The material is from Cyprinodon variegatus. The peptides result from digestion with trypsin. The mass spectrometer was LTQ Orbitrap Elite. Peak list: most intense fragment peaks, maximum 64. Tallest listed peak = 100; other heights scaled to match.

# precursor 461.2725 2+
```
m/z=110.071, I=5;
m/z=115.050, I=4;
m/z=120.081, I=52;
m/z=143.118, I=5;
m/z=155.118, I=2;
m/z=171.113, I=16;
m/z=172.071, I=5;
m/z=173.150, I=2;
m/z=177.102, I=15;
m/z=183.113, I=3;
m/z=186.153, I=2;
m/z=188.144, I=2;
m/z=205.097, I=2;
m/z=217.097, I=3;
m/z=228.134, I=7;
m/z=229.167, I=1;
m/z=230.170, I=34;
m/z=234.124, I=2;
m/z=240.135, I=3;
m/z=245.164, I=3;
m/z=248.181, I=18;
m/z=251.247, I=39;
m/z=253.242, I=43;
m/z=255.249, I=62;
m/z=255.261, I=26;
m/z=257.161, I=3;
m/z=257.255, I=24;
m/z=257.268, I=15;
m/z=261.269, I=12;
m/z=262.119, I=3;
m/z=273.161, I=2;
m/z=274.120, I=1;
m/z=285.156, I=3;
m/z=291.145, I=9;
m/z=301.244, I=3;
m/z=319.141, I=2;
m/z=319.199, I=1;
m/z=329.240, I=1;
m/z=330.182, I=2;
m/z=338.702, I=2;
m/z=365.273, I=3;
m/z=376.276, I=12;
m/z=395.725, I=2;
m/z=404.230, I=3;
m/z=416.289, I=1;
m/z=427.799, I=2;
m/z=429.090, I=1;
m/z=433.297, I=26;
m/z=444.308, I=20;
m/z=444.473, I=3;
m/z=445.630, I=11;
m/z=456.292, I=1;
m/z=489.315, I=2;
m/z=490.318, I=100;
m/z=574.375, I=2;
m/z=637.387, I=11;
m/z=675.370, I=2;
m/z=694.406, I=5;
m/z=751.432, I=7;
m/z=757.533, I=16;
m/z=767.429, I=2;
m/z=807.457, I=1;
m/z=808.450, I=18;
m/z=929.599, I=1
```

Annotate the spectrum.
| m/z | ion |
|---|---|
| 120.081 | imm. F |
| 143.118 | a2 |
| 171.113 | b2 |
| 172.071 | internal GGG |
| 228.134 | b3 |
| 230.170 | whole tag |
| 257.161 | a4 |
| 262.119 | internal GGF |
| 285.156 | b4 |
| 319.141 | internal GGGF |
| 319.199 | y4^2 |
| 376.276 | y1 |
| 433.297 | y2 |
| 490.318 | y3 |
| 637.387 | y4 |
| 694.406 | y5 |
| 751.432 | y6 |
| 808.450 | y7 |

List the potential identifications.
LGGGFGGK[TMT6plex], probability 99%

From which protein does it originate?
Xanthine dehydrogenase/oxidase (A0A3Q2CXN6), residues 811 to 818 (other genes whose proteins hold it: 3).

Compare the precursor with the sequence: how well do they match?
With a calculated m/z of 461.2714, the error comes to +2.4 ppm.

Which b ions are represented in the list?
b2, b3 and b4.